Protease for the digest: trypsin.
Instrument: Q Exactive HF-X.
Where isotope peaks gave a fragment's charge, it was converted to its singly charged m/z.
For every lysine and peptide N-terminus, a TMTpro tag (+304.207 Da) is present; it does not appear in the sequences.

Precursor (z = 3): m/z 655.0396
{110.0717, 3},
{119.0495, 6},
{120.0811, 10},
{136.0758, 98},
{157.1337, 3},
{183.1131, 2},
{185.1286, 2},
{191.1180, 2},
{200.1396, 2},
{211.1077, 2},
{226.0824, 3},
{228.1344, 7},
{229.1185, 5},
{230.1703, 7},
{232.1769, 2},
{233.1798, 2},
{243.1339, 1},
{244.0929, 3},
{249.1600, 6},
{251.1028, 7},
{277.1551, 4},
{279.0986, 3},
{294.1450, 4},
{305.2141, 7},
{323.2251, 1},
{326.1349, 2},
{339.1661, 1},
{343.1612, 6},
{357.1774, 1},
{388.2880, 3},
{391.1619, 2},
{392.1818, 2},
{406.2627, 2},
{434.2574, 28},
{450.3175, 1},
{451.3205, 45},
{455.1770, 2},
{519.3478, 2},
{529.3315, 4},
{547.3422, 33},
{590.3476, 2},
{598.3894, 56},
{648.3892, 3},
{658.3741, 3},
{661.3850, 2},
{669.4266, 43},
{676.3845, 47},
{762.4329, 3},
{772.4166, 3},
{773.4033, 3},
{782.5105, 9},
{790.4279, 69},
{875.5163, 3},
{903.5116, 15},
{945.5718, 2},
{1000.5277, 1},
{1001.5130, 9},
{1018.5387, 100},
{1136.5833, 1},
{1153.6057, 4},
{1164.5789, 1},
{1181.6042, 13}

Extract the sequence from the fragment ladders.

Neutral mass 1962.097 Da (precursor m/z 655.0396, 3+).

Here is the y series, read from the C-terminus and starting from water plus a proton (19.018):
y1 451.3205: +432.3027 = K(+304.21)
y2 598.3894: +147.0689 = F
y3 669.4266: +71.0372 = A
y4 782.5105: +113.0839 = L/I
y5 945.5718: +163.0613 = Y
Spacing between the final y ion and MH+: 1017.53 = an unresolved gap

Stepping through the b ions from the N-terminus, beginning from a proton (1.007):
b1 434.2574: +433.2501 = E with the terminal +304.21
b2 547.3422: +113.0848 = L/I
b3 676.3845: +129.0423 = E
b4 790.4279: +114.0434 = N
b5 903.5116: +113.0837 = L/I
b6 1018.5387: +115.0271 = D
b7 1181.6042: +163.0655 = Y

Match: ELENLDYLAFK, calculated mass 1962.096 Da. The steps do not tell L from I, so the letters chosen there are not shown by the ladders.

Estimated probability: 99%
Ion assignments: imm F = 120.0811, imm Y = 136.0758, internal LA-CO = 157.1337, internal LA = 185.1286, internal NL-CO = 200.1396, internal EN-H2O = 226.0824, internal NL = 228.1344, internal LD = 229.1185, internal LE = 243.1339, internal EN = 244.0929, internal YL-CO = 249.1600, internal DY-CO = 251.1028, internal YL = 277.1551, internal DY = 279.0986, cleaved tag = 305.2141, internal LEN-H2O = 339.1661, internal NLD = 343.1612, internal LEN = 357.1774, internal LDY = 392.1818, a1 = 406.2627, b1 = 434.2574, y1 = 451.3205, a2 = 519.3478, b2-H2O = 529.3315, b2 = 547.3422, y2 = 598.3894, a3 = 648.3892, b3-H2O = 658.3741, y3 = 669.4266, b3 = 676.3845, a4 = 762.4329, b4-H2O = 772.4166, b4-NH3 = 773.4033, y4 = 782.5105, b4 = 790.4279, a5 = 875.5163, b5 = 903.5116, y5 = 945.5718, b6-H2O = 1000.5277, b6-NH3 = 1001.5130, b6 = 1018.5387, a7 = 1153.6057, b7-NH3 = 1164.5789, b7 = 1181.6042